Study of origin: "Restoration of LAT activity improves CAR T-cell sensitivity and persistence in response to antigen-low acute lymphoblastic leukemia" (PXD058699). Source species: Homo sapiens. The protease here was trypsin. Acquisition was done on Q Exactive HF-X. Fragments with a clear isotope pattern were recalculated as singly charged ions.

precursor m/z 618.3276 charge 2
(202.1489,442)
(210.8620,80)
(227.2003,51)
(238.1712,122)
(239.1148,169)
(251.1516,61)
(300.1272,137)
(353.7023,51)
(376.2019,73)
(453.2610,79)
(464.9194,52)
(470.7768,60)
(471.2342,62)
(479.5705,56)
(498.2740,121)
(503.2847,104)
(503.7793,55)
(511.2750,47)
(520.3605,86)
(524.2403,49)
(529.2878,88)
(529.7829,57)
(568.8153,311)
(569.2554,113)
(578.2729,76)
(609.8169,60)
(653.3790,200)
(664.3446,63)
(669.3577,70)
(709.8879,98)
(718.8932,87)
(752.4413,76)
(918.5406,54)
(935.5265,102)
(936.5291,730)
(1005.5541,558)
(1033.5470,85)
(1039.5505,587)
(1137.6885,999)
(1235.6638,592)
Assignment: K[Label:2H(4)]S[Phospho]PSVSLSQSK[Label:2H(4)] (99%)
PTMs: a SILAC label on K1, phosphorylation on S2 and a SILAC label on K11
Chemical formula: C48H79[2H]8N14O21P
Calculated mass: 1234.6410 Da
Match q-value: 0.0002
Precursor neutral mass: 1234.641 Da
Order not shown by the fragments: K1-S2, P3-S4, S6-L7, S8-Q9, S10-K11
Ion assignments: 238.17 y2 +SK[Label:2H(4)], 453.26 y4 +SQ, 653.38 y6 +SL, 752.44 y7 +V, 936.53 y9 +PS, 300.13 b2 +K[Label:2H(4)]S[Phospho], 1005.55 y10-H3PO4, 503.28 y10-H3PO4²⁺, 202.15 b2-H3PO4, 609.82 precursor-NH3²⁺